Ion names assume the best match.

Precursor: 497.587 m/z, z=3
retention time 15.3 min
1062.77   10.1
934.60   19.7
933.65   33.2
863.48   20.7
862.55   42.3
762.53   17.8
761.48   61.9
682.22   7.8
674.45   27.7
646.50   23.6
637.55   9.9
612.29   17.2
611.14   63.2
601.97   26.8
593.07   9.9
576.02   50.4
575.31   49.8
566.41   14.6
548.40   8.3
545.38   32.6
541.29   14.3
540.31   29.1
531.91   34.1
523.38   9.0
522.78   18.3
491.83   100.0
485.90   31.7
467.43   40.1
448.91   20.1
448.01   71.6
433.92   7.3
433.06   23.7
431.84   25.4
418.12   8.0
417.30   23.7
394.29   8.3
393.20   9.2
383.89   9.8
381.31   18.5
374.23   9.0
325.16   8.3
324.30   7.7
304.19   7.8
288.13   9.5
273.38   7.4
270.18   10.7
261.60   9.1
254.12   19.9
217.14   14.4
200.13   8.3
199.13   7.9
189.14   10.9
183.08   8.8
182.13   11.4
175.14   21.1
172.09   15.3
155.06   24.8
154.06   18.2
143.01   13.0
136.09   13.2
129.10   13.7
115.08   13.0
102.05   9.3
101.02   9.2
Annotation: 175.14 [y1]; 304.19 [y2]; 417.30 [y3]; 545.38 [y4]; 273.38 [y4^2+]; 674.45 [y5]; 761.48 [y6]; 381.31 [y6^2+]; 862.55 [y7]; 431.84 [y7^2+]; 933.65 [y8]; 467.43 [y8^2+]; 531.91 [y9^2+]; 575.31 [y10^2+]; 611.14 [y11^2+]; 646.50 [y12^2+]; 682.22 [y13^2+]; 200.13 [b2]; 601.97 [y11-H2O^2+]; 637.55 [y12-H2O^2+]; 182.13 [b2-H2O]; 324.30 [b4-H2O]; 325.16 [b4-NH3]; 540.31 [b6-H2O]; 491.83 [parent-H2O^3+]; 418.12 [y3 M+1]; 762.53 [y6 M+1]; 863.48 [y7 M+1]; 934.60 [y8 M+1]
Match: QAAASEATSEKLER (0.99)
Mods: none; Formula: C60H103N19O25; Calculated mass: 1489.7372 Da; Matched intensity: 58%; Cleavages seen: 13 of 13; Source protein: Transmembrane protein (TGME49_313080, A0A125YIQ9); Location: 164-177; Taxon: Toxoplasma gondii; Precursor neutral mass: 1489.739 Da; Stretches of unproven order: none

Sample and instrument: This one is from Toxoplasma gondii. Protein cleavage by trypsin. The peptides were measured on Orbitrap Eclipse. Low-resolution MS/MS; allow 0.5 m/z on fragment masses.